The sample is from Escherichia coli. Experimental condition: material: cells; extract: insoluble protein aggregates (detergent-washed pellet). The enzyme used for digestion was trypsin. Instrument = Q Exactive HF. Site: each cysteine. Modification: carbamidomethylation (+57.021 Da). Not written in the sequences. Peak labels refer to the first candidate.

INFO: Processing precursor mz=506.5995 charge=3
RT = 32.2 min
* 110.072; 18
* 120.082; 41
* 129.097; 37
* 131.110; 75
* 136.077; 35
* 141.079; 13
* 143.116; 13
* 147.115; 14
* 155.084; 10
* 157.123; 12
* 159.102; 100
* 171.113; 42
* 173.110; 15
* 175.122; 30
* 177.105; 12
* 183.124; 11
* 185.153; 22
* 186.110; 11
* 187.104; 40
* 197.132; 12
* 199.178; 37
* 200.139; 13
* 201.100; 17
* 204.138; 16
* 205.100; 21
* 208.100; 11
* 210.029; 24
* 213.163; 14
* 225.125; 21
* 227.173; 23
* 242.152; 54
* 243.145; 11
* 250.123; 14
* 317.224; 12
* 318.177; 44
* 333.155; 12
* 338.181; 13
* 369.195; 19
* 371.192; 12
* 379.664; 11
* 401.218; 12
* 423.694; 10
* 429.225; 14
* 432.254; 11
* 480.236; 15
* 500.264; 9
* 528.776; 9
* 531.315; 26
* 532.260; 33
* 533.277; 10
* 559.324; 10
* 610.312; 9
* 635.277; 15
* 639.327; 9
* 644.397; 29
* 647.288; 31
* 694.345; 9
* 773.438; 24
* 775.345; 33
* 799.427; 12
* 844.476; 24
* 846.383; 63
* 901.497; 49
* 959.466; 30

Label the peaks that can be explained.
369.195 y3+, 532.260 y4+, 647.288 y5+, 775.345 y6+, 846.383 y7+, 423.694 y7++, 959.466 y8+, 480.236 y8++, 610.312 y10++, 242.152 b2+, 559.324 b5+, 379.664 y6-NH3++, 694.345 y12-NH3++, 225.125 b2-NH3+, 333.155 int(QGF), 110.072 immonium H, 120.082 immonium F, 136.077 immonium Y

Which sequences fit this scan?
LQGFIIAQDYGHR (firm, 99%)

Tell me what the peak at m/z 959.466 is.
The signal at m/z 959.466 corresponds to y8+, namely the last 8 residues (IAQDYGHR), charge 1+.

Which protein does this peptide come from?
NADPH-dependent curcumin reductase (curA, P76113), residues 279 to 291.